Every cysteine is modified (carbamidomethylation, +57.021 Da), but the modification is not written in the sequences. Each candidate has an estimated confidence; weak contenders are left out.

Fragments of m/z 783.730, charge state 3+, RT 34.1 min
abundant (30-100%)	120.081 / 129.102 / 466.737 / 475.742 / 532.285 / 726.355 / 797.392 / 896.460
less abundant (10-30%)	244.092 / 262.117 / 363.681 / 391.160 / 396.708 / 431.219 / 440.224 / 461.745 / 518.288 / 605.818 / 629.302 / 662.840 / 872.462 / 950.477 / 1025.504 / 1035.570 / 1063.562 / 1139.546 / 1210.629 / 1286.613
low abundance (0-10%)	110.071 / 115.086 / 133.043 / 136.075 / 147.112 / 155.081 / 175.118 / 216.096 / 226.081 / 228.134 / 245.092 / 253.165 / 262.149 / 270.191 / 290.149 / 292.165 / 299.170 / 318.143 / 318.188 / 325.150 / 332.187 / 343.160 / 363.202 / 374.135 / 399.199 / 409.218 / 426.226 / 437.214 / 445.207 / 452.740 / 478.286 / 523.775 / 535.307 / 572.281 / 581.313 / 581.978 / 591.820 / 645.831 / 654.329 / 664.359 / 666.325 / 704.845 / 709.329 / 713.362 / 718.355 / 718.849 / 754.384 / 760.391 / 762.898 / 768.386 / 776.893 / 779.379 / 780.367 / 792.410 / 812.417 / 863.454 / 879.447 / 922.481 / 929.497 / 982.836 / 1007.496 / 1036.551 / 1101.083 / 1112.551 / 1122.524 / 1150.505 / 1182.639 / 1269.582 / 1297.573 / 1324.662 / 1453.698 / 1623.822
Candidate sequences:
1. LRAHGQESAIFNEVAPGYFSR | 99%
Modifications: none
Theoretical neutral mass: 2348.1662 Da
Backbone bonds with an ion: 18 of 20
Protein's organism: Homo sapiens
Neutral mass: 2348.168 Da
Order not shown by the fragments: L1-R2, A3-H4
Peak labels: {"immonium H": 110.07, "immonium F": 120.08, "immonium Y": 136.08, "internal PG": 155.08, "y1": 175.12, "internal NE-CO": 216.10, "internal NE-H2O": 226.08, "internal NE": 244.09, "b2-NH3": 253.17, "internal FN": 262.12, "y2": 262.15, "b2": 270.19, "internal PGY": 318.14, "internal NEV-H2O": 325.15, "b6 2+": 332.19, "internal NEV": 343.16, "y6 2+": 363.68, "internal FNE": 391.16, "b7 2+": 396.71, "y7 2+": 399.20, "y3": 409.22, "b8-H2O 2+": 431.22, "b8 2+": 440.22, "b9-H2O 2+": 466.74, "b9 2+": 475.74, "b4": 478.29, "b10-NH3 2+": 523.78, "b10 2+": 532.29, "b5": 535.31, "y4": 572.28, "b11 2+": 605.82, "y5": 629.30, "b12-NH3 2+": 654.33, "b12 2+": 662.84, "y6-NH3": 709.33, "b13-H2O 2+": 718.36, "b13-NH3 2+": 718.85, "y6": 726.36, "b14-NH3 2+": 768.39, "b14 2+": 776.89, "y14 2+": 779.38, "y7-NH3": 780.37, "b7": 792.41, "y7": 797.39, "b15 2+": 812.42, "b8": 879.45, "y8": 896.46, "a9": 922.48, "b9": 950.48, "y9-H2O": 1007.50, "y9": 1025.50, "a10": 1035.57, "b10": 1063.56, "y10-NH3": 1122.52, "y10": 1139.55, "a11": 1182.64, "b11": 1210.63, "y11-NH3": 1269.58, "y11": 1286.61, "b12": 1324.66, "b15": 1623.82}

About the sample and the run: Sample organism: Homo sapiens. Conditions of this sample: material: urine; clinical group: healthy; extract: protein fraction (ultrafiltration retentate, digested); fraction: fraction 7-9; method: LC-MS/MS, Q Exactive. Acquired with HCD fragmentation.